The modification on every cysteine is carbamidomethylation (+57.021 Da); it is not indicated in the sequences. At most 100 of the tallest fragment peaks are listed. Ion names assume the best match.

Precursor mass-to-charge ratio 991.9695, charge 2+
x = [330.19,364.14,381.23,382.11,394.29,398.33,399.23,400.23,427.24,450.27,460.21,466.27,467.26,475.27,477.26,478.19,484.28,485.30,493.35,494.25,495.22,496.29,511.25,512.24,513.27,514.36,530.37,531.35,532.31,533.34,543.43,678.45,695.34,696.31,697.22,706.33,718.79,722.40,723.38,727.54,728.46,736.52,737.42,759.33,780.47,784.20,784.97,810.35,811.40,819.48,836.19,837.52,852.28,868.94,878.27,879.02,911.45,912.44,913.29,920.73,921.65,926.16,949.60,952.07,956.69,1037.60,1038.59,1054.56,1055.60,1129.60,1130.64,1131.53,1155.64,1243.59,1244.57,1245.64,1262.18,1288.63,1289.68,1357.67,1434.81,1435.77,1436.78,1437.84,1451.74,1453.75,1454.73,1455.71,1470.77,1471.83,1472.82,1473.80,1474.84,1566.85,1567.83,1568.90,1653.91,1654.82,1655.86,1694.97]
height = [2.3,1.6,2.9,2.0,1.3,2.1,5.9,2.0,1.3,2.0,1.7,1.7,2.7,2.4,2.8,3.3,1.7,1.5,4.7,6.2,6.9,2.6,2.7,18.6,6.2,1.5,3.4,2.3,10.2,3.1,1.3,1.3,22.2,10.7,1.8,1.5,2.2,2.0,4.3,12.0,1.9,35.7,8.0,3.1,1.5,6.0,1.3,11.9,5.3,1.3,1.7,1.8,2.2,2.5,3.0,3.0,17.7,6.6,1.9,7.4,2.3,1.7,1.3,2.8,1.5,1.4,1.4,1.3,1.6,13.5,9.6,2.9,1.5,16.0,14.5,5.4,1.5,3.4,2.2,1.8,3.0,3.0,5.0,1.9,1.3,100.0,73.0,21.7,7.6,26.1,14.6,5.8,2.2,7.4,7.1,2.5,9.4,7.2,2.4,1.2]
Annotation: y3 475.27 | y4 532.31 | y5 695.34 | y6 810.35 | y7 911.45 | y9 1129.60 | y10 1243.59 | y12 1453.75 | y12^2 727.54 | y13 1566.85 | y14 1653.91 | b3 330.19 | b5 530.37 | b12 1288.63 | b13 1451.74 | y12-H2O 1435.77 | y12-NH3 1436.78 | b4-H2O 399.23 | b5-H2O 512.24 | b7-H2O 722.40 | b7-NH3 723.38 | b13-NH3 1434.81 | y4 13C 533.34 | y5 13C 696.31 | y6 13C 811.40 | y7 13C 912.44 | y9 13C 1130.64 | y10 13C 1244.57 | b12 13C 1289.68 | y12-NH3 13C 1437.84 | y12 13C 1454.73 | y13 13C 1567.83 | y14 13C 1654.82
Peptide call: NNTSLPINFATDYGWNR
Certainty: near certain
Modified residues: none; Molecular formula: C88H127N25O28; Share of listed intensity explained: 61%; Bonds covered: 10 of 16; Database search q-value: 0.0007; Source protein: Uncharacterized protein (mhp385, Q600R9); Protein positions: 109-125; Organism: Mesomycoplasma hyopneumoniae; Precursor neutral mass: 1981.924 Da; Stretches of unproven order: N1-T3, P6-I7, F9-A10, W15-R17

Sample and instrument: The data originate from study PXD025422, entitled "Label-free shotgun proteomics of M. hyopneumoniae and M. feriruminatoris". The study's record names Mesomycoplasma hyopneumoniae 232 and Mycoplasma feriruminatoris. Cleaved with trypsin. Spectra were acquired by CID fragmentation; the instrument was LTQ Orbitrap Velos. Fragment m/z values are accurate only to about 0.5.